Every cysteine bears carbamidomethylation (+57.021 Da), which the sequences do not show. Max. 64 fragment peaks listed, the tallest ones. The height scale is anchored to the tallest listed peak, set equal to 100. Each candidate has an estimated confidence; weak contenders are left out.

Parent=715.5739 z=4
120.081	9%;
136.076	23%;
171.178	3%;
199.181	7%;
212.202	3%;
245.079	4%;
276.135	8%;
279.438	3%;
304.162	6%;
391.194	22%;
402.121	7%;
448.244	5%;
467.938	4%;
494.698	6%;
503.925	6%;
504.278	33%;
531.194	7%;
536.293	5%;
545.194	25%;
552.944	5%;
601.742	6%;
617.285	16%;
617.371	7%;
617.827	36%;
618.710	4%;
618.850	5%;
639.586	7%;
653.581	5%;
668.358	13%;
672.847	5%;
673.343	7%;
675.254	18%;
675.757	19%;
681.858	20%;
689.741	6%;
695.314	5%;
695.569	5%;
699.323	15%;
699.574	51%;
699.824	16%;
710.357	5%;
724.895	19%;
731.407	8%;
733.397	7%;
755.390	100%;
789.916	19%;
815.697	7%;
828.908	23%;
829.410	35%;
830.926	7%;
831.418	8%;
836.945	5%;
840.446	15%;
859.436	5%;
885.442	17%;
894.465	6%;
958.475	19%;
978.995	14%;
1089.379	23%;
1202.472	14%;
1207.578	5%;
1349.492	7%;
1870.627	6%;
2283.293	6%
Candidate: EGLHCDFACLM[Oxidation]FQYLVNKPSEER
Conf.: high
Chemical formula: C124H187N33O39S3 | Calculated mass: 2858.2826 Da | Mass error: -5.6 ppm | Bond coverage: 9 of 22 | Protein match: Ribonucleoside-diphosphate reductase subunit M2 B (RRM2B, Q7LG56) | Position in protein: 228-250 | Stretches of unproven order: E1-C9, L15-V16, N17-K18, P19-E21, E22-R23
Fragment ions: 120.081 [Imm-F], 136.076 [Imm-Y], 304.162 [y(2)], 503.925 [y(12)^3+], 504.278 [int. QYLV], 536.293 [y(9)^2+], 552.944 [y(13)^3+], 617.285 [y(5)], 617.827 [y(10)^2+], 672.847 [y(11)-H2O^2+], 673.343 [y(11)-NH3^2+], 675.757 [b(11)^2+], 681.858 [y(11)^2+], 755.390 [y(12)^2+], 828.908 [y(13)^2+], 829.410 [y(13)^2+ isotope], 859.436 [y(7)], 885.442 [y(14)^2+]

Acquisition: Organism: Homo sapiens. Dissociation method: HCD.